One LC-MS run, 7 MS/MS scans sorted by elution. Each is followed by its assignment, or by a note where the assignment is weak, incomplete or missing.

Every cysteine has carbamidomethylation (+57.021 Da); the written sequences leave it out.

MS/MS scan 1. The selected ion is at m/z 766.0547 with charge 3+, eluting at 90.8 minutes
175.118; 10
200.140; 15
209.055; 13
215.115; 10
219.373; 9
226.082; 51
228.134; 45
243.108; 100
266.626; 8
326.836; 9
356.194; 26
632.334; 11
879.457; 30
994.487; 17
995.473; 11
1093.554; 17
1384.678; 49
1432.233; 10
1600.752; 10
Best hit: NQINIIDTPGHVDFTVEVER, probability 0.90
Mods: none; Monoisotopic mass: 2295.1495 Da
Ion assignments:
- y1, 175.118
- int. IN-CO, 200.140
- a2, 215.115
- b2-NH3, 226.082
- int. IN, 228.134
- b2, 243.108
- b3, 356.194
- y7, 879.457
- y8, 994.487
- y9, 1093.554
- y12, 1384.678
- y14, 1600.752

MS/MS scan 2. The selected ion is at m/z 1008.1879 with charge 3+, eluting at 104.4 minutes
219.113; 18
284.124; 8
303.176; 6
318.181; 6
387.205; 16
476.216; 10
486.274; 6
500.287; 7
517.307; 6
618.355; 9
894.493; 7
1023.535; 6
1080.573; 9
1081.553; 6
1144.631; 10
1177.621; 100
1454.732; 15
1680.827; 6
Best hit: FAVSVLAAAKGEPTPEGGYPGEYITTLAGR, probability 0.90
Mods: none; Monoisotopic mass: 3021.5448 Da
Ion assignments:
- b2, 219.113
- int. GEP, 284.124
- y3, 303.176
- b3, 318.181
- b4-H2O, 387.205
- b5-H2O, 486.274
- y5-NH3, 500.287
- y5, 517.307
- y6, 618.355
- y8, 894.493
- y9, 1023.535
- y10, 1080.573
- b12, 1144.631
- y11, 1177.621
- y14, 1454.732
- y16, 1680.827

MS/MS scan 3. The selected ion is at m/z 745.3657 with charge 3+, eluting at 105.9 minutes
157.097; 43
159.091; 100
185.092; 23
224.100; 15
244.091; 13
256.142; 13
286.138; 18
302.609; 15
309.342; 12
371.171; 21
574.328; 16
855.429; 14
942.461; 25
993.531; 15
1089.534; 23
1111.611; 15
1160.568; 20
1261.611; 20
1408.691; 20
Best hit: SPWAGDLVFTAFSGSHQDAIK, probability 0.90
Mods: none; Monoisotopic mass: 2233.0804 Da
Ion assignments:
- a2, 157.097
- Imm-W, 159.091
- b2, 185.092
- int. QD, 244.091
- int. GDL, 286.138
- b3, 371.171
- y5, 574.328
- y8, 855.429
- y9, 942.461
- y10, 1089.534
- y11, 1160.568
- y12, 1261.611
- y13, 1408.691

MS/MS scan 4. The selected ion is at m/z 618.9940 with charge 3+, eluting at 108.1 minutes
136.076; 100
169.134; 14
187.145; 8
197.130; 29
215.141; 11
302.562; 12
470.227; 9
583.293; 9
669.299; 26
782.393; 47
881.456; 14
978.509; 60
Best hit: LTVASEIYPVLCGSAFK, probability 0.90
Mods: only the fixed ones; Monoisotopic mass: 1853.9597 Da
Ion assignments:
- Imm-Y, 136.076
- a2, 187.145
- b2-H2O, 197.130
- b2, 215.141
- y6, 669.299
- y7, 782.393
- y8, 881.456
- y9, 978.509

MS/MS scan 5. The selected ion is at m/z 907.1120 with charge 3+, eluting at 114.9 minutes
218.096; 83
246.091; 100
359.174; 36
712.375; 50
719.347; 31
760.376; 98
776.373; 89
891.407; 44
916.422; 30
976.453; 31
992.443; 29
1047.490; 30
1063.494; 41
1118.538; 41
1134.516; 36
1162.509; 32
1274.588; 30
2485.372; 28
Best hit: NMITGAAQMDGAILVVAATDGPM[+15.9949]AQTR, probability 0.90
Mods: oxidation on M23; Monoisotopic mass: 2718.3139 Da
Ion assignments:
- a2, 218.096
- b2, 246.091
- b3, 359.174
- y7-CH4SO, 712.375
- y6, 719.347
- y7, 776.373
- y8, 891.407
- y9, 992.443
- y10, 1063.494
- y11, 1134.516
- b13, 1274.588

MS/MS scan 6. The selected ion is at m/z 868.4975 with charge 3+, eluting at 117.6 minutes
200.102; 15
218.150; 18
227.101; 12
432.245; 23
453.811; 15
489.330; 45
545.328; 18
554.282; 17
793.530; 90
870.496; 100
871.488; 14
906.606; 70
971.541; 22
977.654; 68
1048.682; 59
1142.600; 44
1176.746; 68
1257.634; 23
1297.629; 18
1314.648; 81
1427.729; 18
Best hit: IRPVLTLLAAQLGDGNTPEVIDVAK, probability 0.99
Mods: none; Monoisotopic mass: 2602.4694 Da
Ion assignments:
- int. AQ, 200.102
- y2, 218.150
- int. PE, 227.101
- y4, 432.245
- b8(2+), 453.811
- b9(2+), 489.330
- y5, 545.328
- int. PEVID, 554.282
- b7, 793.530
- y8, 870.496
- b8, 906.606
- y9, 971.541
- b9, 977.654
- b10, 1048.682
- y11, 1142.600
- b11, 1176.746
- y12, 1257.634
- y13-NH3, 1297.629
- y13, 1314.648
- y14, 1427.729

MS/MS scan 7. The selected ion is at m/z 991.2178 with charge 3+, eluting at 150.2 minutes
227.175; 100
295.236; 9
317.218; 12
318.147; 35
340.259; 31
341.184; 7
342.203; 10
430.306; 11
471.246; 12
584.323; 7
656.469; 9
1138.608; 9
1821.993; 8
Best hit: LLILDEPTAALNENDSQHLLDLILGLK, probability 0.60
Ion assignments:
- b2, 227.175
- y3, 317.218
- b3, 340.259
- int. PTAA, 341.184
- int. ILD, 342.203
- y4, 430.306
- int. ILDE, 471.246
- y6, 656.469

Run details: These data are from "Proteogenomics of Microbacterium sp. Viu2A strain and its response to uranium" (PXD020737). Species: Microbacterium sp. The sample: strain: Viu2A. The digesting enzyme was trypsin. Measured on Q Exactive HF.